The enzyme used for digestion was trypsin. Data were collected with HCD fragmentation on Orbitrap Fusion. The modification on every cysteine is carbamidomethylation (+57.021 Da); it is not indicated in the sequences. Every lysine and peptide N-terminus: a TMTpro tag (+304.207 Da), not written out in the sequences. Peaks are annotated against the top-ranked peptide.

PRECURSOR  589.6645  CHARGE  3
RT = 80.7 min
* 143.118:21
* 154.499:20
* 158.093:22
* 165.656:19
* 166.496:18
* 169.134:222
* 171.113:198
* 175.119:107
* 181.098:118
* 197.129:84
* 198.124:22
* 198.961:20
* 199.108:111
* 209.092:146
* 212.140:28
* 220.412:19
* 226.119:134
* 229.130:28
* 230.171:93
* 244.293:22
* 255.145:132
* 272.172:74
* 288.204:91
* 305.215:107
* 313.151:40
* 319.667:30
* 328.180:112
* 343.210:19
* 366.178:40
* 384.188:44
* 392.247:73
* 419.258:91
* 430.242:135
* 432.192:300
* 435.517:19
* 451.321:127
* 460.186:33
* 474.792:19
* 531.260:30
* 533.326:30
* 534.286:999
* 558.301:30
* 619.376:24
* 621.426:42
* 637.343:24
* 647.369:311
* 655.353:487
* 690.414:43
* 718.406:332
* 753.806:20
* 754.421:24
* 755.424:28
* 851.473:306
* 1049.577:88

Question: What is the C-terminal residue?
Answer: Arginine (R).

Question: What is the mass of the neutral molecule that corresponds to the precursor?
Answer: A neutral mass of 1765.972 Da follows from (m/z − 1.00728) × 3.

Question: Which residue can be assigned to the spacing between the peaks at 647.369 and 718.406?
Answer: A residue mass of 71.037, that of alanine (A), matches the observed gap of 71.037.

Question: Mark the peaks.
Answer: 175.119 -> y1, 272.172 -> y2, 343.210 -> y3, 430.242 -> y4, 558.301 -> y5, 655.353 -> y6, 328.180 -> y6^2, 754.421 -> y7, 851.473 -> y8, 1049.577 -> y10, 419.258 -> b1, 534.286 -> b2, 647.369 -> b3, 718.406 -> b4, 158.093 -> y1-NH3, 255.145 -> y2-NH3, 637.343 -> y6-H2O, 319.667 -> y6-NH3^2, 619.376 -> a3, 690.414 -> a4, 169.134 -> int. PV-CO, 171.113 -> int. PT-CO, 181.098 -> int. PT-H2O, 197.129 -> int. PV, 198.124 -> int. PQ-CO, 199.108 -> int. PT, 226.119 -> int. PQ, 313.151 -> int. PQS, 384.188 -> int. PQSA, 305.215 -> cleaved tag

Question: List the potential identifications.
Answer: NDLAPTPVPQSAPR
Confidence in the match: high

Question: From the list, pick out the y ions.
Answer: y1, y2, y3, y4, y5, y6, y7, y8 and y10.

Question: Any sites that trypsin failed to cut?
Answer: Zero missed sites.

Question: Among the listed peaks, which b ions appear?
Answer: b1, b2, b3 and b4.

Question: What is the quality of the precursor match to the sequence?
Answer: Calculated m/z 589.6622 implies an error of +3.9 ppm.